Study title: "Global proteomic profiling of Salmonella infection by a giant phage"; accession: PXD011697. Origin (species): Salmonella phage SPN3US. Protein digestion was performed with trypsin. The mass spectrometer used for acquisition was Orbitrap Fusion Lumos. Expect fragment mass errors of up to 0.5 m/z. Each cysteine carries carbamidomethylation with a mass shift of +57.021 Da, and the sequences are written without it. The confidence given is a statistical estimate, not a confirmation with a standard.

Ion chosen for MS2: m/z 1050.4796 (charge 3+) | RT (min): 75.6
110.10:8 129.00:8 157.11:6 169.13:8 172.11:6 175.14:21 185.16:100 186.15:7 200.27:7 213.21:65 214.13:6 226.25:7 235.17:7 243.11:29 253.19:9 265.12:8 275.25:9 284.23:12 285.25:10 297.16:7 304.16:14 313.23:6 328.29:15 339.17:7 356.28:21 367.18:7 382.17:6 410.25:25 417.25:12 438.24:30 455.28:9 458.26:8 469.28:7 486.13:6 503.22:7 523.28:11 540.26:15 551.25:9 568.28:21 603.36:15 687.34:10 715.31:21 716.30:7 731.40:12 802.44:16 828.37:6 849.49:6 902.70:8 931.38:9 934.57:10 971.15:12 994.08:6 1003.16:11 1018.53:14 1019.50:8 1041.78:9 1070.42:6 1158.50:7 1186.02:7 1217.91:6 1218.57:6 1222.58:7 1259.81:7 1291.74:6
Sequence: VLAGNLFGEEDHPQYEQGM[+15.9949]SEAQWIER
Confidence in the match: 99%
Alternative assignments: none
Mods: oxidation on M19; Calculated monoisotopic mass: 3148.4196 Da; Mass error: -0.8 ppm; Explained intensity: 57%; Bonds covered: 16 of 26; Taxon: Salmonella phage; Order not shown by the fragments: V1-L2, G4-N5, G8-D11, P13-Q17, G18-M19
Assigned peaks: 185.16 = a2; 213.21 = b2; 438.24 = b5-17; 568.28 = b6; 175.14 = y1; 715.31 = b7; 802.44 = y6; 603.36 = y4; 304.16 = y2; 1018.53 = y8; 731.40 = y5; 417.25 = y3; 284.23 = b3; 1003.16 = y16^2+; 934.57 = y15^2+; 931.38 = y7; 455.28 = b5; 551.25 = b6-17; 110.10 = immonium H; 1019.50 = y8 isotope; 1222.58 = y10; 716.30 = b7 isotope; 1291.74 = y21^2+; 313.23 = a4; 157.11 = y1-18; 994.08 = y16-18^2+; 1217.91 = y20^2+